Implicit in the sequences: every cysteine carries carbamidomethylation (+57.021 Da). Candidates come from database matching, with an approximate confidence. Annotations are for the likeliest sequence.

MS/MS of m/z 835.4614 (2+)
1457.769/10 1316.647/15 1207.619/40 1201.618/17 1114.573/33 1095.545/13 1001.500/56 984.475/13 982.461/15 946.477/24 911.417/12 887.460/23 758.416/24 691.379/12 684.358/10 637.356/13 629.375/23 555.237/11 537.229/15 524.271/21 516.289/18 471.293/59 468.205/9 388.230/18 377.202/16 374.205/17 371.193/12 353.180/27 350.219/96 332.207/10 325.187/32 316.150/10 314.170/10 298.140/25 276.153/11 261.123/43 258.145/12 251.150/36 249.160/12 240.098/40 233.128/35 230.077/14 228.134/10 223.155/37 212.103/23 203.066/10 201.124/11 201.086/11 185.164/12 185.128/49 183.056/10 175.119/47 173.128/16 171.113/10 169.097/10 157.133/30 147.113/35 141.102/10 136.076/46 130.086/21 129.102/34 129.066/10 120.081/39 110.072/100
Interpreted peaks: [(147.113, "y1 +K"), (276.153, "y2 +E"), (377.202, "y3 +T"), (524.271, "y4 +F"), (637.356, "y5 +I"), (1207.619, "y10"), (1457.769, "y12 +HI"), (350.219, "b3 +VLH"), (129.102, "y1-H2O"), (130.086, "y1-NH3"), (258.145, "y2-H2O"), (332.207, "b3-H2O"), (185.164, "a2"), (314.170, "int IAE"), (353.180, "int ELQ-H2O"), (371.193, "int ELQ"), (110.072, "imm H"), (120.081, "imm F")]
Leading candidate: VLHIAELQEIFTEK (confidence 0.99)
Modified residues: none
Elemental formula: C77H124N18O23
Monoisotopic mass: 1668.9087 Da
Precursor error: -0.3 ppm
Backbone bonds with an ion: 8 of 13
Order not fixed by the main ion series: V1-L2, A5-E9

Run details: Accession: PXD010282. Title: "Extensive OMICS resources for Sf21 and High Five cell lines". The study's record names Spodoptera frugiperda and Trichoplusia ni. Digest: trypsin. The software merged each recognised isotope cluster into one peak at charge 1.